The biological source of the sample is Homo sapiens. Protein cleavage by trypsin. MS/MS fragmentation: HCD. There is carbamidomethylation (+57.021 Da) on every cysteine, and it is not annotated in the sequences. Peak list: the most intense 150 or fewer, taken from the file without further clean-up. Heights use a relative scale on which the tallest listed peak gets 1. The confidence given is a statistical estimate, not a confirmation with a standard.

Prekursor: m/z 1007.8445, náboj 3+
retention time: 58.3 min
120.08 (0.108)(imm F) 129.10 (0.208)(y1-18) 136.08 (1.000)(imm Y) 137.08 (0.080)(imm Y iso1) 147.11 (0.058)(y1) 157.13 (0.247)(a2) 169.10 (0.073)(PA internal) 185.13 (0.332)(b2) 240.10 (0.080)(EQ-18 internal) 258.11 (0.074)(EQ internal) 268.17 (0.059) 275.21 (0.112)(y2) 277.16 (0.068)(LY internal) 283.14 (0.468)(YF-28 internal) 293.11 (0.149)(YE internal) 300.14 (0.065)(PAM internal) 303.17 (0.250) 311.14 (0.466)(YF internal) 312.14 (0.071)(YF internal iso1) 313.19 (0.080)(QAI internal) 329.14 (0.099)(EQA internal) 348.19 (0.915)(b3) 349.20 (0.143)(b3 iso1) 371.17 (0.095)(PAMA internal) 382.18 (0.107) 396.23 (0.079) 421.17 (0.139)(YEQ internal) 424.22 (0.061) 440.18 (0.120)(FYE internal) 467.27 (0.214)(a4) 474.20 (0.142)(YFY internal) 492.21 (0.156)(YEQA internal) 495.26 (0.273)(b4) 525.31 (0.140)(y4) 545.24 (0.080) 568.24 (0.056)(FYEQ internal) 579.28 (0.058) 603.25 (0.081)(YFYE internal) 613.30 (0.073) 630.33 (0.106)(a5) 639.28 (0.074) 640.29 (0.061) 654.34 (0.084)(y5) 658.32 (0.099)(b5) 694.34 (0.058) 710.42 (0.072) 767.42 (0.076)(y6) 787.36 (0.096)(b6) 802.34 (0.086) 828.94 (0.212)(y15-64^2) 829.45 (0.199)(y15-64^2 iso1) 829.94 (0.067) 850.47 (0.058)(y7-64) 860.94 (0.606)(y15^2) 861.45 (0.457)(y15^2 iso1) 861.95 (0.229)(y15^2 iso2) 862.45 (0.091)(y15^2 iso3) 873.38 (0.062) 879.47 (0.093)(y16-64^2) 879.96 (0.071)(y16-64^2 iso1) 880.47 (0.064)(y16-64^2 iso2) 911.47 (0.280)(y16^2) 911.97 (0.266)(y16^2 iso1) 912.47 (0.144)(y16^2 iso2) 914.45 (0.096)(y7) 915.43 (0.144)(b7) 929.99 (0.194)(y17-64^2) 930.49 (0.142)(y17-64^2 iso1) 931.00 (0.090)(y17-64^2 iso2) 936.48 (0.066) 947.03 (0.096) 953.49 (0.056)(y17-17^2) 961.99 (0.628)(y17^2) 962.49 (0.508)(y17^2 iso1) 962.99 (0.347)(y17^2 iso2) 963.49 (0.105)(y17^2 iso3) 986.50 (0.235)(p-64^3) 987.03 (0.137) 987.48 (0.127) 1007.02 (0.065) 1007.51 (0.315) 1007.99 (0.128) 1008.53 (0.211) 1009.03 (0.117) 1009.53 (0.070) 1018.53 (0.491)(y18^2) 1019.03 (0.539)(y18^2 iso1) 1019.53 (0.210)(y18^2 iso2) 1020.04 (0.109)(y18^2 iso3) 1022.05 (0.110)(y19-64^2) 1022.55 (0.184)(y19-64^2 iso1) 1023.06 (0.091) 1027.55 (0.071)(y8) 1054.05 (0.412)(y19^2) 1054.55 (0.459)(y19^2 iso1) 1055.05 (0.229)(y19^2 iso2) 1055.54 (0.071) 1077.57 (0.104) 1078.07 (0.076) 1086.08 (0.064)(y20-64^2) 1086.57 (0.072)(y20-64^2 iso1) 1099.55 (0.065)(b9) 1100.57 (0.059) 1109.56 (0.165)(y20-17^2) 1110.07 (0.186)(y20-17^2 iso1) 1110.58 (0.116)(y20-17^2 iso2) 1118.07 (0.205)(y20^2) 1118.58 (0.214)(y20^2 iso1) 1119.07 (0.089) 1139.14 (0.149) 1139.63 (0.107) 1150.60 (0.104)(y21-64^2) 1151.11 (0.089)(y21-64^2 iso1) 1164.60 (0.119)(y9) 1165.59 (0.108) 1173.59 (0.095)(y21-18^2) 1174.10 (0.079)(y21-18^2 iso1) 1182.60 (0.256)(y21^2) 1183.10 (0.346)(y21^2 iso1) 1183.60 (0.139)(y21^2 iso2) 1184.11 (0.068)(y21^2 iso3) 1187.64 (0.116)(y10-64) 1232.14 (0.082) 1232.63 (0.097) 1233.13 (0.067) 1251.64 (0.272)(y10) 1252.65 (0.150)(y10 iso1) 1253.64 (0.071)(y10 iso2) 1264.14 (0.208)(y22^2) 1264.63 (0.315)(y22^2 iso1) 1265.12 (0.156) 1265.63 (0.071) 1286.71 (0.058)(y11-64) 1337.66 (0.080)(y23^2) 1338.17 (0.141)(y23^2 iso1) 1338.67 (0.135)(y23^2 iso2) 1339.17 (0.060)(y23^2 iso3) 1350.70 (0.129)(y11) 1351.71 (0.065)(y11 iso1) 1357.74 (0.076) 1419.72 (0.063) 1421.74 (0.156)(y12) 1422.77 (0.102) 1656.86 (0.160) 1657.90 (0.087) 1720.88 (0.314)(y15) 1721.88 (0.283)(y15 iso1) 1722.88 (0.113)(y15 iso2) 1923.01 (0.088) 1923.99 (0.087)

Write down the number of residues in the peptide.
26 residues in total.

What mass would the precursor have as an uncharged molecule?
3020.512 Da, the result of (m/z minus 1.00728) times 3.

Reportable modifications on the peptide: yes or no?
Yes, specifically oxidation on M20.

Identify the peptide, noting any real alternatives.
{"ALYFYEQAITTPAMAVSHIM(ox)LESYKK": "99%"}